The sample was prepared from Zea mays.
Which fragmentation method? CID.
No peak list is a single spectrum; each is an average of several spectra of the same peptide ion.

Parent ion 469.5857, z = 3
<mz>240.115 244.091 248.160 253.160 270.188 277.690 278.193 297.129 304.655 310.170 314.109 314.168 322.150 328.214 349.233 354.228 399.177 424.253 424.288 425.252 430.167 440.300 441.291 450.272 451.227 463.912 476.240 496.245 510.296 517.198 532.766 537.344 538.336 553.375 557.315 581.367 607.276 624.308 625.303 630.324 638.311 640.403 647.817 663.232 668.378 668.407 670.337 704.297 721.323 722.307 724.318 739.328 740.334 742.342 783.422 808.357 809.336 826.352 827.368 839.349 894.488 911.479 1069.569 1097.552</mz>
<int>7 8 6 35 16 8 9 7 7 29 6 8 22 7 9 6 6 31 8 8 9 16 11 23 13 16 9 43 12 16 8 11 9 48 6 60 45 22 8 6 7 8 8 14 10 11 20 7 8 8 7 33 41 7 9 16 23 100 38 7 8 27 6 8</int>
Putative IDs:
  IRPTLSDQWYK, confident
PTMs: none
Monoisotopic mass: 1405.7354 Da
Stretches of unproven order: I1-R2, P3-L5, Y10-K11
Identified fragments: y2 (310.17); y3 (496.25); y4 (624.31); y5 (739.33); y6 (826.35); b2 (270.19); b5 (581.37); b6 (668.41); b7 (783.42); b8 (911.48); b9 (1097.55); y3-NH3^2+ (240.12); y4-NH3 (607.28); y5-H2O (721.32); y5-NH3 (722.31); y6-H2O (808.36); y6-NH3 (809.34); y10-H2O^2+ (638.31); b2-NH3 (253.16); b3-H2O (349.23); b4-H2O (450.27); a5 (553.38); a6 (640.40); a9 (1069.57); internal-DQ (244.09); internal-DQW (430.17); internal-SDQW (517.20); y4 isotope (625.30); y6 isotope (827.37)